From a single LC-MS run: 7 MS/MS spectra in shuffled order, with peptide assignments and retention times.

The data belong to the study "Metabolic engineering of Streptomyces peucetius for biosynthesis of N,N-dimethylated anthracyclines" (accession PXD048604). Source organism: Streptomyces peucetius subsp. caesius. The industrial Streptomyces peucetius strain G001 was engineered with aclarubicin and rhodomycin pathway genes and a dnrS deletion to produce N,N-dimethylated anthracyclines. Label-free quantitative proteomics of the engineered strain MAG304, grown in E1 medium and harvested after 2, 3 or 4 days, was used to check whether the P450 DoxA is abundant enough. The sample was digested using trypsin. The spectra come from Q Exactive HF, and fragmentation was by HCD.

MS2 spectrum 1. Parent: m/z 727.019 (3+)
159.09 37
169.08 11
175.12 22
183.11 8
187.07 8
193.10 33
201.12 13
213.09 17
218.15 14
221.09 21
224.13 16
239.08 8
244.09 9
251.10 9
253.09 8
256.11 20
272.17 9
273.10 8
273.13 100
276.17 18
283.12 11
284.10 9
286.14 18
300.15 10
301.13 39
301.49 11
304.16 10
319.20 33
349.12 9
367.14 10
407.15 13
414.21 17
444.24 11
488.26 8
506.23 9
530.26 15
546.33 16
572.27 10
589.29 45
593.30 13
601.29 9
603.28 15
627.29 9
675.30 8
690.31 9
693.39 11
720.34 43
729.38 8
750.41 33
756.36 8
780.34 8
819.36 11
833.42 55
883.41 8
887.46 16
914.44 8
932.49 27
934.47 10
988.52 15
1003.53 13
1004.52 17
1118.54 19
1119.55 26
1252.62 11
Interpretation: NWINDHFTYTHGFGAVTAK (0.99)
Peak assignments: a2 at 273.13, b2 at 301.13, imm W at 159.09, y8 at 750.41, y3 at 319.20, b3 at 414.21, y6 at 546.33, y9 at 887.46, y10 at 988.52, y2 at 218.15, y2-NH3 at 201.12, y9++ at 444.24, b2-H2O at 283.12, y7 at 693.39, y12 at 1252.62, NDH internal at 367.14, b8-NH3++ at 506.23, b2-NH3 at 284.10, y16++ at 883.41, b6 at 780.34
Recorded at 48.6 min

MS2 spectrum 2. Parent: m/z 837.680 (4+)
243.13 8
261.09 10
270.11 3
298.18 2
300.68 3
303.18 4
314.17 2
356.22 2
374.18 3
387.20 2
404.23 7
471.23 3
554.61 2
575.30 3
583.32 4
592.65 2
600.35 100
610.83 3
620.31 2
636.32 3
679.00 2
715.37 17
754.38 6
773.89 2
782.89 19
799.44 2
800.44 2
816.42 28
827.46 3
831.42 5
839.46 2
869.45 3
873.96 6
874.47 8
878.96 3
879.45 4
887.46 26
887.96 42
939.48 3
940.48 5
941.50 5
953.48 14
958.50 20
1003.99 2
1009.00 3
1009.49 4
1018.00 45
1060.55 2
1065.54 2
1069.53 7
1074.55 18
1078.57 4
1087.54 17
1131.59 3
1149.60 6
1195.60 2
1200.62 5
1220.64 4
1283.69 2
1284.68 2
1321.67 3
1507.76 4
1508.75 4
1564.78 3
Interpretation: LVTEIRDNHAATGEGPLMELIEAATDPVTGAR (0.99)
Peak assignments: y6 at 600.35, b19++ at 1018.00, b17++ at 887.96, y8 at 816.42, y9 at 887.46, y10 at 958.50, b15++ at 782.89, b20++ at 1074.55, y7 at 715.37, y11 at 1087.54, b18++ at 953.48, ME internal at 261.09, EI internal at 243.13, y4 at 404.23, y11-H2O at 1069.53, b14++ at 754.38, b10 at 1149.60, y10-H2O at 940.48, y12 at 1200.62, b8 at 941.50, b16++ at 831.42, b17-NH3++ at 879.45, y6-NH3 at 583.32, b9 at 1078.57, b11 at 1220.64, y3 at 303.18, y29-H2O++ at 1508.75, b19-NH3++ at 1009.49, b14 at 1507.76, y9-H2O at 869.45, b10-H2O at 1131.59, LME internal at 374.18, b12 at 1321.67, b17-H2O++ at 878.96, b10++ at 575.30, b19-H2O++ at 1009.00, b7 at 827.46, b15 at 1564.78, PLME internal at 471.23, y6++ at 300.68, b11++ at 610.83, b16+++ at 554.61, b9-H2O at 1060.55, b22++ at 1195.60, y4-NH3 at 387.20, IEA internal at 314.17, b19+++ at 679.00, ELI internal at 356.22, b15-H2O++ at 773.89, PVT internal at 298.18, b20-H2O++ at 1065.54
Recorded at 66.4 min

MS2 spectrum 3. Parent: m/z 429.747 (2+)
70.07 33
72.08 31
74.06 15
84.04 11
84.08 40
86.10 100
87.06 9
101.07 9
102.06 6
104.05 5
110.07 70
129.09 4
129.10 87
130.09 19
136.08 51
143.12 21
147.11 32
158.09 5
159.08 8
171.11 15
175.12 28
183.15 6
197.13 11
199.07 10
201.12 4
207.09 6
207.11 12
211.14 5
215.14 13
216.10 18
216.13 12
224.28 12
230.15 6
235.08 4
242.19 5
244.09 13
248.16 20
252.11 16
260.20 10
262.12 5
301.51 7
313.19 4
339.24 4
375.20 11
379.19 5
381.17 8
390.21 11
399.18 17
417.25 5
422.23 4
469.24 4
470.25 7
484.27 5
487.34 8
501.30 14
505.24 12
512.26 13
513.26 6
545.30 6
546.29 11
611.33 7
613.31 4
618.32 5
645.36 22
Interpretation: HNFLVTK (0.99)
Peak assignments: imm L/I at 86.10, y1-H2O at 129.10, imm H at 110.07, imm K-NH3 at 84.08, y1 at 147.11, imm V at 72.08, y2 at 248.16, y1-NH3 at 130.09, b3 at 399.18, b2 at 252.11, imm T at 74.06, b4 at 512.26, NFL internal at 375.20, imm N at 87.06, b3-H2O at 381.17, b5 at 611.33, y2-H2O at 230.15, a4 at 484.27, b2-NH3 at 235.08
Recorded at 26.4 min

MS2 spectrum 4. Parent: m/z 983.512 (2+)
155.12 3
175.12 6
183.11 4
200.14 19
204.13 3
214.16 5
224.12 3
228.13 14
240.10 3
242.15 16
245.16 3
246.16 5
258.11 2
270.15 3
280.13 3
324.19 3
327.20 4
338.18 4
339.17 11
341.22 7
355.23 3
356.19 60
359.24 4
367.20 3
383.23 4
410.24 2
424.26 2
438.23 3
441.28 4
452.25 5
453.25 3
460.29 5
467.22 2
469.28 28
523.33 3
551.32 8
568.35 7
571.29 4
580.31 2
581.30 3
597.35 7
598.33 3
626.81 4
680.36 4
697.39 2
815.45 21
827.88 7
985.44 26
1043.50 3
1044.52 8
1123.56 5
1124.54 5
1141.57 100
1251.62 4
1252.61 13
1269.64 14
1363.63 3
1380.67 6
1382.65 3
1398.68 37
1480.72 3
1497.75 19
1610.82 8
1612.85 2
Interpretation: NLQLVEQPGGDFAHTIAR (0.99)
Peak assignments: y11 at 1141.57, b3 at 356.19, y13 at 1398.68, b4 at 469.28, y7 at 815.45, a2 at 200.14, y14 at 1497.75, LQ internal at 242.15, b2 at 228.13, y12 at 1269.64, y12-NH3 at 1252.61, b3-NH3 at 339.17, y10 at 1044.52, y15 at 1610.82, b5-NH3 at 551.32, y5 at 597.35, QLV internal at 341.22, b5 at 568.35, y13-H2O at 1380.67, y1 at 175.12, y11-NH3 at 1124.54, y4 at 460.29, y11-H2O at 1123.56, LQ-CO internal at 214.16, b4-NH3 at 452.25, y2 at 246.16, y11++ at 571.29, b6-NH3 at 680.36, y3 at 359.24, y12-H2O at 1251.62, b3-H2O at 338.18, a4 at 441.28, y12-NH3++ at 626.81, EQ-H2O internal at 240.10, y14-NH3 at 1480.72, LQL internal at 355.23, EQ internal at 258.11, b6 at 697.39
Recorded at 45.7 min

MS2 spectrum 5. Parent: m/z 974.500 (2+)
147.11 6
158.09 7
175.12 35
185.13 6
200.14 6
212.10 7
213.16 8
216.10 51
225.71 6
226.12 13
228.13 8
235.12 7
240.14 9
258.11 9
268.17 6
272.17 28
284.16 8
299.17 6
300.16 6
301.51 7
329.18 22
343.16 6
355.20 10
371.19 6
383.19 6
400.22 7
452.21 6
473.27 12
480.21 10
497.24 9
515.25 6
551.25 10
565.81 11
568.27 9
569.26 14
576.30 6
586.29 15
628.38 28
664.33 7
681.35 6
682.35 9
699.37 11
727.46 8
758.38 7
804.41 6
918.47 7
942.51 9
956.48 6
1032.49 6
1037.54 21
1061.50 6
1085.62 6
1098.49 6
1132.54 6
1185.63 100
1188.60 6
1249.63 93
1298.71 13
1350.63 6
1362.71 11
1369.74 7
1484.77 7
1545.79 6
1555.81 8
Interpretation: TNIADALPDYM[Oxidation]VPSAVVR (0.99)
Peak assignments: y11-CH4SO at 1185.63, y11 at 1249.63, b2 at 216.10, y1 at 175.12, y6 at 628.38, b3 at 329.18, y9 at 1037.54, b6 at 586.29, b6-NH3 at 569.26, y12-CH4SO at 1298.71, y12 at 1362.71, b7 at 699.37, VPSA internal at 355.20, ADA internal at 258.11, b5-H2O at 497.24, b6-H2O at 568.27, b7-NH3 at 682.35, VPS internal at 284.16, NI internal at 228.13, y7 at 727.46, y15-CH4SO at 1555.81, b4 at 400.22, y1-NH3 at 158.09, b7-H2O at 681.35, IADA internal at 371.19, IAD internal at 300.16, b5 at 515.25, b4-NH3 at 383.19, IA internal at 185.13, NIA internal at 299.17, NI-CO internal at 200.14
Recorded at 53.2 min

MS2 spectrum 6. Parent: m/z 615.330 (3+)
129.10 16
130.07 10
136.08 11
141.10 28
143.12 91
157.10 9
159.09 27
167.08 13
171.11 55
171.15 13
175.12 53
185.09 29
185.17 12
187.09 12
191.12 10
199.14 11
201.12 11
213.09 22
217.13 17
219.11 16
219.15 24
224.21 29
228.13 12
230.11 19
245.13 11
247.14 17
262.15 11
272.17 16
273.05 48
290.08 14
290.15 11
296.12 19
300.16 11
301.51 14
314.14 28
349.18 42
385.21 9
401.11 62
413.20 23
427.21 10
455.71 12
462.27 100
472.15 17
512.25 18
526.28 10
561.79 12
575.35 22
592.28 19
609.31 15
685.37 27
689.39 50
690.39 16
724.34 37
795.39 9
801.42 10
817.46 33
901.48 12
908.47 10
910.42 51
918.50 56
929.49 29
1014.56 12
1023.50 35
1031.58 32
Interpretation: AVETPSEVLTQNILSSR (0.99)
Peak assignments: y4 at 462.27, a2 at 143.12, y8 at 918.50, b2 at 171.11, y1 at 175.12, y6 at 689.39, y3 at 349.18, y7 at 817.46, y9 at 1031.58, PSE internal at 314.14, PSEV internal at 413.20, y5 at 575.35, PSE-H2O internal at 296.12, y8-NH3 at 901.48, y9-NH3 at 1014.56, y2-NH3 at 245.13, y2 at 262.15, b3 at 300.16, b9-H2O at 908.47, b8-H2O at 795.39
Recorded at 56.8 min

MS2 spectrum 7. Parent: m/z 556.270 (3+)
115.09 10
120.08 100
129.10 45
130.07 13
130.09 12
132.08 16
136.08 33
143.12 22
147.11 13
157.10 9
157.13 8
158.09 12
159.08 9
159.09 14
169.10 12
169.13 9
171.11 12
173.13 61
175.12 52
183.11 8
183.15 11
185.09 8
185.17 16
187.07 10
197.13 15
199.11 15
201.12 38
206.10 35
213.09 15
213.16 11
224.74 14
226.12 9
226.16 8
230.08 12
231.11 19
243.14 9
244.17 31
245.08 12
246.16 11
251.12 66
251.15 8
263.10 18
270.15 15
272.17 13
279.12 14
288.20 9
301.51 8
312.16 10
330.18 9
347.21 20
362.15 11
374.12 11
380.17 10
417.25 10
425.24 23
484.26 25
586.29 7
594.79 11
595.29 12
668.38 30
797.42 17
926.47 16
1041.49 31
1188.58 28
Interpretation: MFTVFDEELAHTAR (0.99)
Peak assignments: imm F at 120.08, a2 at 251.12, y1 at 175.12, y9 at 1041.49, y6 at 668.38, y10 at 1188.58, y4 at 484.26, y3 at 347.21, y7 at 797.42, y8 at 926.47, b2 at 279.12, y1-NH3 at 158.09, y10++ isotope at 595.29, y10++ at 594.79, DEE internal at 374.12, y2 at 246.16, b3-H2O at 362.15, b3 at 380.17, y3-NH3 at 330.18
Recorded at 51.9 min